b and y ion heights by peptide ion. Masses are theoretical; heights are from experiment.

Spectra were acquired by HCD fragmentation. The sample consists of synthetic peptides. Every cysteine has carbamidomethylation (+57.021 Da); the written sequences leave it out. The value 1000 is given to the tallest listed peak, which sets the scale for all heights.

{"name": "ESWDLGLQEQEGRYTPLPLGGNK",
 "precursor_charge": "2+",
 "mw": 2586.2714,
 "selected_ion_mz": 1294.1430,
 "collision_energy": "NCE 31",
 "peaks": [[147.113, 20, "y1"], [261.156, 58, "y2"], [318.177, 79, "y3"], [375.199, 310, "y4"], [488.283, 42, "y5"], [518.188, 92, "b4"], [585.336, 1000, "y6"], [631.272, 38, "b5"], [688.294, 62, "b6"], [698.420, 35, "y7"], [795.472, 320, "y8"], [801.378, 60, "b7"], [893.958, 58, "y16^2"], [896.520, 78, "y9"], [950.500, 40, "y17^2"], [979.010, 149, "y18^2"], [1035.553, 322, "y19^2"], [1058.479, 40, "b9"], [1093.066, 53, "y20^2"], [1186.106, 59, "y21^2"], [1229.622, 55, "y22^2"], [1272.706, 170, "y12"], [1401.749, 60, "y13"], [1529.807, 87, "y14"], [1658.850, 88, "y15"], [1691.766, 29, "b14"], [1792.814, 64, "b15"]]}

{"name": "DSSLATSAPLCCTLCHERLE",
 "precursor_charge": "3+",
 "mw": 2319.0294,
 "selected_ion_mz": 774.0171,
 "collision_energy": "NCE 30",
 "peaks": [[148.060, 249, "y1"], [203.066, 118, "b2"], [261.145, 111, "y2"], [290.098, 201, "b3"], [403.182, 152, "b4"], [417.246, 177, "y3"], [474.219, 156, "b5"], [546.288, 148, "y4"], [575.267, 35, "b6"], [609.274, 33, "y9^2"], [683.347, 203, "y5"], [689.289, 152, "y10^2"], [745.831, 40, "y11^2"], [794.357, 1000, "y12^2"], [829.876, 351, "y13^2"], [830.389, 546, "b9"], [843.378, 213, "y6"], [873.392, 198, "y14^2"], [923.916, 242, "y15^2"], [959.434, 203, "y16^2"], [1057.510, 80, "y8"], [1217.540, 105, "y9"], [1377.571, 53, "y10"]]}

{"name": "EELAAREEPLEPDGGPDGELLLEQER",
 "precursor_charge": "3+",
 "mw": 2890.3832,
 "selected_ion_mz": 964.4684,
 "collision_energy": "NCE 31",
 "peaks": [[175.119, 221, "y1"], [259.092, 102, "b2"], [304.162, 161, "y2"], [432.220, 303, "y3"], [450.761, 27, "y7^2"], [513.249, 42, "b9^2"], [561.263, 474, "y4"], [634.312, 59, "b11^2"], [649.833, 237, "y11^2"], [670.352, 76, "b6"], [674.347, 647, "y5"], [678.344, 67, "y12^2"], [706.854, 39, "y13^2"], [787.431, 571, "y6"], [797.373, 43, "b15^2"], [799.394, 66, "b7"], [812.894, 1000, "y15^2"], [877.416, 41, "y16^2"], [900.515, 546, "y7"], [928.437, 388, "b8"], [982.484, 52, "y18^2"], [1029.557, 126, "y8"], [1086.579, 481, "y9"], [1138.574, 210, "b10"], [1201.606, 138, "y10"], [1260.614, 74, "y23^2"], [1267.616, 912, "b11"], [1298.659, 391, "y11"], [1317.156, 79, "y24^2"], [1355.680, 137, "y12"], [1412.702, 281, "y13"], [1479.696, 92, "b13"], [1527.729, 91, "y14"], [1536.718, 69, "b14"], [1593.739, 120, "b15"], [1624.781, 290, "y15"]]}

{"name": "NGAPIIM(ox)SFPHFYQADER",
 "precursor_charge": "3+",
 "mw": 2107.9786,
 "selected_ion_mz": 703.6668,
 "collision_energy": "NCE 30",
 "peaks": [[172.072, 498, "b2"], [175.119, 165, "y1"], [243.109, 583, "b3"], [304.162, 395, "y2"], [581.767, 207, "y9^2"], [772.335, 259, "y12^2"], [781.348, 200, "y6"], [828.877, 491, "y13^2"], [928.416, 164, "y7"], [933.946, 1000, "y15^2"], [1162.528, 716, "y9"], [1396.628, 57, "y11"]]}

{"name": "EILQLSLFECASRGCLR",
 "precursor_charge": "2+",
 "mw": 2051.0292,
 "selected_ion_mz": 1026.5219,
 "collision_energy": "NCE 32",
 "peaks": [[175.119, 1000, "y1"], [243.134, 702, "b2"], [288.203, 86, "y2"], [356.218, 302, "b3"], [484.277, 434, "b4"], [490.232, 420, "y8^2"], [505.255, 435, "y4"], [597.361, 142, "b5"], [628.287, 93, "y10^2"], [684.393, 112, "b6"], [684.829, 93, "y11^2"], [728.345, 165, "y12^2"], [784.887, 95, "y13^2"], [848.917, 286, "y14^2"], [905.459, 254, "y15^2"], [944.545, 75, "b8"], [962.001, 654, "y16^2"], [979.456, 312, "y8"], [1108.499, 97, "y9"], [1255.567, 155, "y10"], [1368.651, 80, "y11"], [1455.683, 76, "y12"], [1547.789, 117, "b13"], [1877.925, 152, "b16"]]}

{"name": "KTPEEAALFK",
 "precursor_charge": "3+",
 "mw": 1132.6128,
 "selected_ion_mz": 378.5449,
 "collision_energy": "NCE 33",
 "peaks": [[147.113, 929, "y1"], [204.136, 41, "y3^2"], [230.150, 107, "b2"], [294.181, 1000, "y2"], [327.203, 144, "b3"], [407.265, 357, "y3"], [456.245, 215, "b4"], [478.302, 509, "y4"], [549.340, 213, "y5"], [585.288, 168, "b5"], [656.325, 66, "b6"], [678.382, 70, "y6"]]}

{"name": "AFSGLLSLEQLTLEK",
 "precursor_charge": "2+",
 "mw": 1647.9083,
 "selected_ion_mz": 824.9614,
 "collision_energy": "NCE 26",
 "peaks": [[147.113, 194, "y1"], [219.113, 243, "b2"], [276.155, 119, "y2"], [306.145, 97, "b3"], [363.166, 107, "b4"], [389.239, 152, "y3"], [476.250, 452, "b5"], [490.287, 225, "y4"], [589.334, 215, "b6"], [603.371, 64, "y5"], [676.366, 106, "b7"], [715.909, 59, "y13^2"], [731.430, 133, "y6"], [860.472, 422, "y7"], [973.556, 329, "y8"], [1060.589, 1000, "y9"], [1173.672, 543, "y10"], [1286.757, 79, "y11"], [1343.778, 117, "y12"], [1430.810, 132, "y13"]]}

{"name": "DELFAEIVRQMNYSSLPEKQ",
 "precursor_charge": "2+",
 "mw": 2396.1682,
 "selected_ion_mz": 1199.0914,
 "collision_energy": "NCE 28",
 "peaks": [[147.076, 42, "y1"], [245.077, 38, "b2"], [275.171, 221, "y2"], [358.161, 55, "b3"], [501.267, 1000, "y4"], [576.266, 34, "b5"], [614.351, 96, "y5"], [701.383, 61, "y6"], [705.309, 60, "b6"], [723.856, 28, "b12^2"], [788.415, 117, "y7"], [805.388, 79, "b13^2"], [818.393, 47, "b7"], [846.941, 43, "y14^2"], [911.462, 29, "y15^2"], [917.461, 23, "b8"], [951.478, 54, "y8"], [1020.515, 87, "y17^2"], [1065.521, 30, "y9"], [1073.563, 55, "b9"], [1077.057, 99, "y18^2"], [1126.057, 30, "b19^2"], [1141.578, 236, "y19^2"], [1332.662, 55, "b11"], [1446.705, 32, "b12"]]}

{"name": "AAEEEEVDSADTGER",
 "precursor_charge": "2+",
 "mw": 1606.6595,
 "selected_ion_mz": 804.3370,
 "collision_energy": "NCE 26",
 "peaks": [[143.081, 174, "b2"], [175.119, 47, "y1"], [272.124, 171, "b3"], [304.162, 21, "y2"], [361.183, 106, "y3"], [401.167, 146, "b4"], [462.231, 154, "y4"], [530.209, 159, "b5"], [577.258, 177, "y5"], [604.257, 13, "y11^2"], [648.295, 180, "y6"], [659.252, 232, "b6"], [668.779, 30, "y12^2"], [733.300, 41, "y13^2"], [735.327, 344, "y7"], [758.320, 141, "b7"], [768.818, 12, "y14^2"], [850.354, 1000, "y8"], [873.347, 62, "b8"], [949.422, 590, "y9"], [960.379, 25, "b9"], [1031.416, 20, "b10"], [1078.465, 471, "y10"], [1207.507, 382, "y11"], [1336.550, 171, "y12"], [1465.593, 33, "y13"]]}

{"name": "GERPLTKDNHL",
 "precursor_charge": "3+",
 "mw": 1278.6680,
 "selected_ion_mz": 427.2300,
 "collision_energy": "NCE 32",
 "peaks": [[132.102, 251, "y1"], [172.090, 52, "b3^2"], [187.071, 140, "b2"], [220.616, 14, "b4^2"], [269.161, 397, "y2"], [277.158, 38, "b5^2"], [313.666, 109, "y5^2"], [327.682, 80, "b6^2"], [343.172, 822, "b3"], [364.190, 67, "y6^2"], [383.204, 215, "y3"], [391.730, 16, "b7^2"], [440.225, 303, "b4"], [449.243, 155, "b8^2"], [469.259, 56, "y8^2"], [498.231, 683, "y4"], [506.265, 217, "b9^2"], [547.309, 61, "y9^2"], [553.309, 1000, "b5"], [574.794, 827, "b10^2"], [611.831, 29, "y10^2"], [626.326, 536, "y5"], [654.357, 417, "b6"], [727.373, 213, "y6"], [782.452, 44, "b7"], [840.457, 36, "y7"], [897.479, 44, "b8"], [937.510, 18, "y8"], [1011.522, 48, "b9"]]}

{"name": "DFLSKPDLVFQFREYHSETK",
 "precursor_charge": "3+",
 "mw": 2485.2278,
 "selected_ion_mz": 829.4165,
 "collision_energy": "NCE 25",
 "peaks": [[147.113, 70, "y1"], [248.160, 68, "y2"], [263.103, 179, "b2"], [376.187, 83, "b3"], [463.219, 86, "b4"], [464.235, 38, "y4"], [736.352, 29, "y11^2"], [764.357, 34, "y6"], [842.428, 90, "y13^2"], [943.478, 40, "b15^2"], [948.468, 1000, "y15^2"], [1012.007, 31, "b16^2"], [1012.515, 176, "y16^2"], [1049.501, 33, "y8"], [1056.031, 303, "y17^2"], [1112.573, 49, "y18^2"], [1120.045, 82, "b18^2"]]}